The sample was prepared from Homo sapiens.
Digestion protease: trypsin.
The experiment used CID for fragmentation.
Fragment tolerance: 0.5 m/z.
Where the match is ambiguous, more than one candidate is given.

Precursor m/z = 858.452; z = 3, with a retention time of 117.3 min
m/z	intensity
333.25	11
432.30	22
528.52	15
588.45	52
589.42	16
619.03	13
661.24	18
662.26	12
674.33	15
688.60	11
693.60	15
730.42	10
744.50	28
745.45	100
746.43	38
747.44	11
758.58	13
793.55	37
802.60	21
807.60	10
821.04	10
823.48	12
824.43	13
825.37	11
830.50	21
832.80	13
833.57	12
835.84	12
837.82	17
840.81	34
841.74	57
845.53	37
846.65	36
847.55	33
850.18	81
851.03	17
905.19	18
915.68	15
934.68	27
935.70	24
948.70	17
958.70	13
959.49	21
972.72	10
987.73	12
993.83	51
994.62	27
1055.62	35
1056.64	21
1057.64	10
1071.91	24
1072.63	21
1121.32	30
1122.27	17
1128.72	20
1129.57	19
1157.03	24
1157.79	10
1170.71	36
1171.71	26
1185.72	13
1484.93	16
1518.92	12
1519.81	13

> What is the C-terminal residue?
Arginine, symbol R.

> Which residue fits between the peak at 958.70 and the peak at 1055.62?
That is a gap of 96.92, so it matches proline (P) (residue mass 97.05).

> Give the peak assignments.
- y3 +ASR, 333.25
- y4 +V, 432.30
- y6 +GV, 588.45
- y8 +GV, 744.50
- y9 +T, 845.53
- y10 +I, 958.70
- y11 +P, 1055.62
- y11^2, 528.52
- y12 +D, 1170.71
- b4, 674.33
- b9, 1185.72
- b15^2, 915.68
- b17^2 +GV, 993.83
- b19^2 +GV, 1071.91
- b20^2 +V, 1121.32
- b11-H2O^2, 693.60
- a6, 830.50
- b5 or y15^2, 745.45
- y6 iso1, 589.42
- y12 iso1, 1171.71

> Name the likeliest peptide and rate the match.
[TMT6plex]-DLSEALPETSMDPITGVGVVASR (confident)